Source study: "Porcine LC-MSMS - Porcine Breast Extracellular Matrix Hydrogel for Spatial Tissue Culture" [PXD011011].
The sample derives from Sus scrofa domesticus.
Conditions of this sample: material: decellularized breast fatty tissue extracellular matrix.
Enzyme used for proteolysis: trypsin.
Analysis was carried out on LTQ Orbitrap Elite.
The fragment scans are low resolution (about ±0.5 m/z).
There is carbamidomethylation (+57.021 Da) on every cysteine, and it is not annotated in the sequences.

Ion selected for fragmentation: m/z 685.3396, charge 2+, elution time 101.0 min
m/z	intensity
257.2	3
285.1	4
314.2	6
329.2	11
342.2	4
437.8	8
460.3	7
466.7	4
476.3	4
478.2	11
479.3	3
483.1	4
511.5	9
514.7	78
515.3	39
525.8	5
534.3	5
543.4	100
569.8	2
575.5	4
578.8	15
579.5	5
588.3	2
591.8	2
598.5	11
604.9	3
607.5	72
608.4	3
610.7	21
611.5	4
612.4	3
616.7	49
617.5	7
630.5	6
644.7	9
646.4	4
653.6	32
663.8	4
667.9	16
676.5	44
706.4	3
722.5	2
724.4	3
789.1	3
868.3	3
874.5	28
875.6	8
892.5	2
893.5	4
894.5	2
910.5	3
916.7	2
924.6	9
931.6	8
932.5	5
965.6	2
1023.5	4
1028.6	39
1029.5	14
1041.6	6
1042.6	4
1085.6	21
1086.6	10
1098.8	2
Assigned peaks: 329.2 -> y3 +GPR | 460.3 -> y4 +M | 630.5 -> y6 +GL | 874.5 -> y8 +PM(ox) | 437.8 -> y8^2 | 931.6 -> y9 +G | 1028.6 -> y10 +P | 514.7 -> y10^2 | 1085.6 -> y11 +G | 543.4 -> y11^2 | 578.8 -> y12^2 +A | 607.5 -> y13^2 +G | 342.2 -> b5 | 910.5 -> b11 | 1041.6 -> b12 +M | 478.2 -> b7-18 | 722.5 -> b9-18 | 892.5 -> b11-18 | 1023.5 -> b12-18 | 257.2 -> a4 | 314.2 -> a5 | 676.5 -> prec-18^2 | 479.3 -> b7-18+i | 875.6 -> y8+i | 932.5 -> y9+i | 1029.5 -> y10+i | 1042.6 -> b12+i | 1086.6 -> y11+i
Suggested sequence: GVGAGPGPM(ox)GLMGPR
Confidence in the match: 0.80
Next best: GVGAGPGPMGLM(ox)GPR [0.15]
From protein: Alpha2 chain of type I collagen (COL1A2, A0A1S7J1Y9)
Observed mass: 1368.665 Da